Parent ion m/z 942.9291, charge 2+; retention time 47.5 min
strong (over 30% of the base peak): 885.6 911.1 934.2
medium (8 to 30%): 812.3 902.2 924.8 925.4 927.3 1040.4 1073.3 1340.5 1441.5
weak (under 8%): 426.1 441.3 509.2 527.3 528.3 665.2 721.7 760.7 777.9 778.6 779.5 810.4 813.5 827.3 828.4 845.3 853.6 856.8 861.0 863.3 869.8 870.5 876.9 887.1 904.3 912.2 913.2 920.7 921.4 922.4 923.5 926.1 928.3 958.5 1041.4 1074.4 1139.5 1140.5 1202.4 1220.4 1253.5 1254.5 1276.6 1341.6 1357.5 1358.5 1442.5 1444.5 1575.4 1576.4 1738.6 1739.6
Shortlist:
1. DGGTLTSNVIDM[Oxidation]HSMYK [firm]
Chemical formula: C78H125N21O29S2
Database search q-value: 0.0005
Taxon: Butyrivibrio fibrisolvens
Neutral mass: 1883.844 Da
Stretches of unproven order: G3-T4, T6-S7, M15-Y16
Interpreted peaks: b5-H2O (426.1) | y3 (441.3) | b6-H2O (527.3) | y5 (665.2) | y13(2+) (777.9) | y6 (812.3) | y6 iso1 (813.5) | b9-H2O (827.3) | b9-H2O iso1 (828.4) | b9 (845.3) | y15(2+) (856.8) | b16(2+) (869.8) | y16(2+) (885.6) | y7 (927.3) | y7 iso1 (928.3) | prec-H2O(2+) (934.2) | b10 (958.5) | y8 (1040.4) | y8 iso1 (1041.4) | b11 (1073.3) | b11 iso1 (1074.4) | y9 (1139.5) | y9 iso1 (1140.5) | b12 (1220.4) | y10 (1253.5) | y10 iso1 (1254.5) | y11 or b13-NH3 (1340.5) | b13 (1357.5) | b13 iso1 (1358.5) | y12 (1441.5) | y12 iso1 (1442.5) | b14 (1444.5) | b16 (1738.6)

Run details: Sample conditions: medium: YCFA medium. The digesting enzyme was trypsin. Peptides were fragmented with CID. Fragment m/z values are accurate only to about 0.5.